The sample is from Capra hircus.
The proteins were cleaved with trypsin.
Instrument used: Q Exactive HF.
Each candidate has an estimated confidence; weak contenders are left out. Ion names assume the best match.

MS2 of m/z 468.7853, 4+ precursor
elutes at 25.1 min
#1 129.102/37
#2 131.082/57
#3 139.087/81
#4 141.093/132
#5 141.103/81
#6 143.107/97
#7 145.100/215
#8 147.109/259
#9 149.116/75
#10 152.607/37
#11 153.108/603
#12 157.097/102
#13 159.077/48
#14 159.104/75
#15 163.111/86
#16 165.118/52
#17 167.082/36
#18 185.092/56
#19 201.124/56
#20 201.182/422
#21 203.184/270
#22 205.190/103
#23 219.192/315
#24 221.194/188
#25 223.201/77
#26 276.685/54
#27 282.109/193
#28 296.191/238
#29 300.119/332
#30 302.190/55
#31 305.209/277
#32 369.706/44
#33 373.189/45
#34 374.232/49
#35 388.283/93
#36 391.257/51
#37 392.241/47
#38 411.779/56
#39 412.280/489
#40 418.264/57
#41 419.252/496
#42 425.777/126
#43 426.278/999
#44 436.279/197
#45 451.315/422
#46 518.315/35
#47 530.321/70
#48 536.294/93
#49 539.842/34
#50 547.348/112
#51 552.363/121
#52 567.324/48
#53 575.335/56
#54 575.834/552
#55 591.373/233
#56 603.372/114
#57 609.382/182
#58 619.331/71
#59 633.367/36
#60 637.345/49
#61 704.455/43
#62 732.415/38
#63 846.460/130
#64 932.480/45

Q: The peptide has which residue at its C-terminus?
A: Lysine [K].

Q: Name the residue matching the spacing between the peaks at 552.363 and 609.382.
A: A gap of 57.019 fits glycine (G), residue mass 57.021.

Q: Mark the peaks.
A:
- 426.278: b2 2+
- 575.834: b5 2+
- 419.252: b1
- 451.315: y1
- 300.119: internal PSD
- 305.209: whole tag
- 296.191: y3-H2O 2+
- 591.373: y3-H2O
- 282.109: internal PSD-H2O
- 609.382: y3
- 552.363: y2
- 276.685: y2 2+
- 391.257: a1
- 567.324: b5-NH3 2+
- 704.455: y4-H2O
- 732.415: internal K[+304.2054]PSD
- 518.315: b4 2+

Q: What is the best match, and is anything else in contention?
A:
#1 [+304.2054]-NK[+304.2054]PSDLGTK[+304.2054] (confidence 0.99)

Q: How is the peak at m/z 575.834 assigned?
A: At m/z 575.834: b5 2+, corresponding to the first 5 residues (NKPSD), charge 2+.

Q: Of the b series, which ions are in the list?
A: b1, b2, b4 and b5.

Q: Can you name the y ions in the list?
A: y1, y2 and y3.